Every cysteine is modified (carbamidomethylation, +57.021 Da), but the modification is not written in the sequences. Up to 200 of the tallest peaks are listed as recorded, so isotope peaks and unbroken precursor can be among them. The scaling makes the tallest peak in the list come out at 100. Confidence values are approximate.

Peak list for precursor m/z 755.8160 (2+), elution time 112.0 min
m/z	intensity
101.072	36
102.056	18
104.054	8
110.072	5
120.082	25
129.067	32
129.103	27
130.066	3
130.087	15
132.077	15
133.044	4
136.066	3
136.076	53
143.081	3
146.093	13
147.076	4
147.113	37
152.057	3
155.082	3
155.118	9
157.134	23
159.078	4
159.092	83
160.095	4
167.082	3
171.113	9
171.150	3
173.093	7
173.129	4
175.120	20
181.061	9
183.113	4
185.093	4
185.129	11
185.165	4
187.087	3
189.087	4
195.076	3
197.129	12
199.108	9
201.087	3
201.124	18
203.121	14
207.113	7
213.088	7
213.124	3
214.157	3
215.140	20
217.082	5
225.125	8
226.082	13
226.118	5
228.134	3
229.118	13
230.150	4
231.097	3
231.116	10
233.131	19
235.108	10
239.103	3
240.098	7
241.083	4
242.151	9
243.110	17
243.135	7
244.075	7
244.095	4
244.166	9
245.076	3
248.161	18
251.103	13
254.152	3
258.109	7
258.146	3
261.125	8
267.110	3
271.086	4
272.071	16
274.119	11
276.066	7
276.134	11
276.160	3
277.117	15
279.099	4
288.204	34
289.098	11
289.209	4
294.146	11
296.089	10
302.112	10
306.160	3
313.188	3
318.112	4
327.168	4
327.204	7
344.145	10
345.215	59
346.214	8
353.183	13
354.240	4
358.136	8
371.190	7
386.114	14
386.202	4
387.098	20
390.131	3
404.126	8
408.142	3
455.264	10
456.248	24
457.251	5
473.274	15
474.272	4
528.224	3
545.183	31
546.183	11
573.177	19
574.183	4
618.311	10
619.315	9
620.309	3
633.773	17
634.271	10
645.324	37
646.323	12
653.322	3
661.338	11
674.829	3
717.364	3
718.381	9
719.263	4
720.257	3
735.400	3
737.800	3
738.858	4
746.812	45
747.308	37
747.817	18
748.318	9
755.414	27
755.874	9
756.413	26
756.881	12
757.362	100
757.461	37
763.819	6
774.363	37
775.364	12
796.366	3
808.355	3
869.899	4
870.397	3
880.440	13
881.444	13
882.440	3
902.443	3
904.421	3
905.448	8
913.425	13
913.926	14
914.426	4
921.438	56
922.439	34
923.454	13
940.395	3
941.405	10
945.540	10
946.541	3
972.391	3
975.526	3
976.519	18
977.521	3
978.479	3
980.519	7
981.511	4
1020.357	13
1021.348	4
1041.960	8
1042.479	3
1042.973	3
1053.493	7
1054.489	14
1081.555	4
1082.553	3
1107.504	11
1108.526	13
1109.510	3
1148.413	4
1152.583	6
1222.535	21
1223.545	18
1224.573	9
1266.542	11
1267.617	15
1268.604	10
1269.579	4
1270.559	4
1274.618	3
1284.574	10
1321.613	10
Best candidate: QCDWFQ[Deamidated]GDQPTK
Match probability: 99%
PTMs: deamidation on Q6 | Monoisotopic mass: 1509.6194 Da | Error: -1.3 ppm | Bonds covered: 9 of 11 | Species: Homo sapiens
Annotation: 101.07 (a1), 120.08 (imm. F), 129.10 (y1-H2O), 130.09 (y1-NH3), 133.04 (imm. C(cam)), 147.11 (y1), 159.09 (imm. W), 160.10 (imm. W 13C), 230.15 (y2-H2O), 248.16 (y2), 271.09 (b2-H2O), 272.07 (b2-NH3), 289.10 (b2), 327.17 (internal QPT), 327.20 (y3-H2O), 345.22 (y3), 346.21 (y3 13C), 386.11 (b3-H2O), 387.10 (b3-NH3), 404.13 (b3), 455.26 (y4-H2O), 456.25 (y4-NH3), 457.25 (y4-NH3 13C), 473.27 (y4), 573.18 (b4-NH3), 574.18 (b4-NH3 13C), 645.32 (y6), 646.32 (y6 13C), 719.26 (b5-H2O), 746.81 (p-H2O++), 747.31 (p-H2O++ 13C), 747.82 (p-H2O++ 13C2), 748.32 (p-H2O++ 13C3), 774.36 (y7), 775.36 (y7 13C), 921.44 (y8), 922.44 (y8 13C), 1020.36 (b8-H2O), 1107.50 (y9), 1148.41 (b9-H2O), 1222.54 (y10), 1223.55 (y10 13C)

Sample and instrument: Organism of origin: Homo sapiens. Sample details: material: cells; extract: HLA class I bound peptides (immunoprecipitation); fraction: SCX fraction 1. The peptide ions were fragmented by HCD.